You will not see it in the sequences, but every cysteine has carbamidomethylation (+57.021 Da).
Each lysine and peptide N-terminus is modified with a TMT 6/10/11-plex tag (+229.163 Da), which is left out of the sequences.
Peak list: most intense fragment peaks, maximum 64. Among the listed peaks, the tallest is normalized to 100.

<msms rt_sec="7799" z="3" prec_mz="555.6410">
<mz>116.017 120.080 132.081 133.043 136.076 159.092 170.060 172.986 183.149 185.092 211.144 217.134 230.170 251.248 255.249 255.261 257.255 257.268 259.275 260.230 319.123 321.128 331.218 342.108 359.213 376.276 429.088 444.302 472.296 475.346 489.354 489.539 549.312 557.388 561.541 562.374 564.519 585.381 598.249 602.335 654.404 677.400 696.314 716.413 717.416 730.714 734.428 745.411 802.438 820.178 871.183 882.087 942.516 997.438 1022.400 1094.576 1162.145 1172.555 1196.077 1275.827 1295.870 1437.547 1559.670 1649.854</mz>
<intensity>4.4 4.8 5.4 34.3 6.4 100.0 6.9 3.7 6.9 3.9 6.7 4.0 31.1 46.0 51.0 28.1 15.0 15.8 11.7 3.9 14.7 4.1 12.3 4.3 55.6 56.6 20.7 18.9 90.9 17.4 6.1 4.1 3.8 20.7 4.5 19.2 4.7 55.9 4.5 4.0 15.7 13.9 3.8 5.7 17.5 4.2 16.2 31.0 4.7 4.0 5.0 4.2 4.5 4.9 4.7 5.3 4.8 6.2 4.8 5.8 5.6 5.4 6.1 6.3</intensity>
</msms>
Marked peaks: Imm-C(cam) (133.043), Imm-W (159.092), tag ion (230.170), a1+ (331.218), b1+ (359.213), y1+ (376.276), a2+ (444.302), b2+ (472.296), y2+ (475.346), a3+ (557.388), y3+ (562.374), b3+ (585.381), y4+ (677.400), y5-H2O+ (716.413), a4+ (717.416), y5+ (734.428), b4+ (745.411), b8-H2O+ (1172.555)
Rank 1: ELICWGDSVK
Conf.: confident, 99%
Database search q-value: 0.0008
Protein's organism: Cyprinodon variegatus
Neutral mass: 1663.901 Da

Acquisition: The material is from Cyprinodon variegatus. Sample conditions: run type: fraction series; material: liver; sex: male; TMT mix: 5 ethinyl estradiol 100 ng/L pools and 5 solvent control (DMSO) pools; time: 7 days exposure. Enzymatic digestion was performed using trypsin. Note that the instrument was LTQ Orbitrap Elite.